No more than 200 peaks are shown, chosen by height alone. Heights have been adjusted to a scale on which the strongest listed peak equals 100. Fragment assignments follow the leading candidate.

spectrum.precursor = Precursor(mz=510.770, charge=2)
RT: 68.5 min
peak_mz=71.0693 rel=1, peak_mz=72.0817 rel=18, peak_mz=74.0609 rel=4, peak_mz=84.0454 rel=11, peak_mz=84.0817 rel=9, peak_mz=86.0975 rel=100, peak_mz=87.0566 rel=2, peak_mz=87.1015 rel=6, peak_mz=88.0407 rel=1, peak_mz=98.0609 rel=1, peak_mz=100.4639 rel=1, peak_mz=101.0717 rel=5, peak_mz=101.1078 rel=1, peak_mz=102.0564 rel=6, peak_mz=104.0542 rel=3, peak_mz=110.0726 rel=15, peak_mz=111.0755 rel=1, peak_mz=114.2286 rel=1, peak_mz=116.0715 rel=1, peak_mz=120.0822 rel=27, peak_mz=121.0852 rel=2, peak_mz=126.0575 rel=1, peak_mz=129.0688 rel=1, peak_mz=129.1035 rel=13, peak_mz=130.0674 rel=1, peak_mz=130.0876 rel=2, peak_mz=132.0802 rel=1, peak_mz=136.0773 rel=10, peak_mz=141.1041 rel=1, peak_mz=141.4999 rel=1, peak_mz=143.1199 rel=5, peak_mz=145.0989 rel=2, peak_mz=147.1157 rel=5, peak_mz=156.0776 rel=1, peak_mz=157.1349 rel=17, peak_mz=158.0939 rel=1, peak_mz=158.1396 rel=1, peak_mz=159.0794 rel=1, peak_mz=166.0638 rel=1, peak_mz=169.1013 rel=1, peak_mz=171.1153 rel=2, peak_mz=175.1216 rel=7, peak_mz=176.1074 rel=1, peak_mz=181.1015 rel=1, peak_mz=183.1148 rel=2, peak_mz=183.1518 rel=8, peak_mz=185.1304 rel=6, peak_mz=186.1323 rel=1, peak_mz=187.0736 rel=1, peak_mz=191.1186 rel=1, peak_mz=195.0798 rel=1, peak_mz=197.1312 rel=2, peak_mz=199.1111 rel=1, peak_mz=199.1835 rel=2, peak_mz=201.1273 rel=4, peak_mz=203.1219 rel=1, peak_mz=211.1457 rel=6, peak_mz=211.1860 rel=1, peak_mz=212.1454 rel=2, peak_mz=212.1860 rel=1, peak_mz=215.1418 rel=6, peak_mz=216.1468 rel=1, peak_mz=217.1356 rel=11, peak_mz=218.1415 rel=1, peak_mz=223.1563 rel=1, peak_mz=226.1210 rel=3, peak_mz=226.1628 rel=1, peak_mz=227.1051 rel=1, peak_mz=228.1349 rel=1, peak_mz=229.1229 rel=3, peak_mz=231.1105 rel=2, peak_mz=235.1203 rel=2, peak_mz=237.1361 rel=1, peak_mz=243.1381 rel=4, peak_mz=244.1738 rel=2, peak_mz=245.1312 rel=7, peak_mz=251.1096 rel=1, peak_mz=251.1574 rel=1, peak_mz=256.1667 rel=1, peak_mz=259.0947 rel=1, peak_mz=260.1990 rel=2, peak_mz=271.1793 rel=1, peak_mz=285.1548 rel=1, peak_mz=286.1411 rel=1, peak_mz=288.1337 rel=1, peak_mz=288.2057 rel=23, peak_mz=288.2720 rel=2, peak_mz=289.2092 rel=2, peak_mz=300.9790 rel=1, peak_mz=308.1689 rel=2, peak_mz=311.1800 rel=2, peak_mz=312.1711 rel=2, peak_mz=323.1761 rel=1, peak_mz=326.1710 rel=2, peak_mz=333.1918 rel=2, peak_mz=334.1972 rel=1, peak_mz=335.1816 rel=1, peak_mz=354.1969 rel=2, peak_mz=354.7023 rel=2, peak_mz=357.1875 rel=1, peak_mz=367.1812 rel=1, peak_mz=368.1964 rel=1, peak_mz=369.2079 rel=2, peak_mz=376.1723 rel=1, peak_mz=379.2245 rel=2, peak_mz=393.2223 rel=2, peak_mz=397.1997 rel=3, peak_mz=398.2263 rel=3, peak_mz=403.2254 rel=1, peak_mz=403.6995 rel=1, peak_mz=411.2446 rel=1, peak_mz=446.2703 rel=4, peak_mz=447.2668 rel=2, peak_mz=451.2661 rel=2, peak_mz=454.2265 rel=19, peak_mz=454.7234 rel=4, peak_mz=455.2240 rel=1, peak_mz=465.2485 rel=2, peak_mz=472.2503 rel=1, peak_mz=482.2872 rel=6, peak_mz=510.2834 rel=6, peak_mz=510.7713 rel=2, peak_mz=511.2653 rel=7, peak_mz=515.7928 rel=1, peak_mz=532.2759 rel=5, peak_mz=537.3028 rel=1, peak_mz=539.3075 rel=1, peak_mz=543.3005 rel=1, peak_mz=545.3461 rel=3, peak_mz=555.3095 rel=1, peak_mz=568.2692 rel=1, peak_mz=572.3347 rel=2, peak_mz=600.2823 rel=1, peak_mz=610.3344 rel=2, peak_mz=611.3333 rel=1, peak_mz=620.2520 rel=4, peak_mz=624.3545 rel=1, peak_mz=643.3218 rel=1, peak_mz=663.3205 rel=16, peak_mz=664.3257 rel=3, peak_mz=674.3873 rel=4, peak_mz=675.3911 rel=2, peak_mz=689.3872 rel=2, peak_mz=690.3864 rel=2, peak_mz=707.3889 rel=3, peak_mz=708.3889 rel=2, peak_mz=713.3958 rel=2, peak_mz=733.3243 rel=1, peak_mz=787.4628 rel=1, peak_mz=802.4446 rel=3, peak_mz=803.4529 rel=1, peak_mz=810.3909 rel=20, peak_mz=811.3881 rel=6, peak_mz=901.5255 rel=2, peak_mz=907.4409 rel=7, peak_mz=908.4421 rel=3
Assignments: 175.1216 (y1 +R), 288.2057 (y2 +L), 403.2254 (y3 +D), 532.2759 (y4 +E), 663.3205 (y5 +M), 810.3909 (y6 +F), 907.4409 (y7 +P), 454.2265 (y7++), 211.1457 (b2 +LP), 733.3243 (b6), 158.0939 (y1-NH3), 271.1793 (y2-NH3), 600.2823 (b5-H2O), 183.1518 (a2), 217.1356 (int(PF-CO)), 245.1312 (int(PF)), 376.1723 (int(PFM)), 84.0454 (immonium E-H2O), 86.0975 (immonium L/I), 88.0407 (immonium D), 102.0564 (immonium E), 104.0542 (immonium M), 120.0822 (immonium F), 87.1015 (immonium L/I isotope), 121.0852 (immonium F isotope), 218.1415 (int(PF-CO) isotope), 289.2092 (y2 isotope), 664.3257 (y5 isotope), 811.3881 (y6 isotope), 908.4421 (y7 isotope)
Proposed peptide: LPFMEDLR (prob. 99%)
Modifications: none
Calculated mass: 1019.5110 Da
Source protein: X-ray repair cross-complementing protein 5 (XRCC5, P13010)
Protein positions: 424-431
Species: Homo sapiens
Order taken from the database: none

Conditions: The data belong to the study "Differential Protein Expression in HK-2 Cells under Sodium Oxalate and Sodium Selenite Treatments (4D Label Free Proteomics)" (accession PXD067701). Taxonomy: Homo sapiens. Sample details: strain: HK-2; material: cells. Protein cleavage by trypsin. Recorded with HCD fragmentation (instrument: Q Exactive).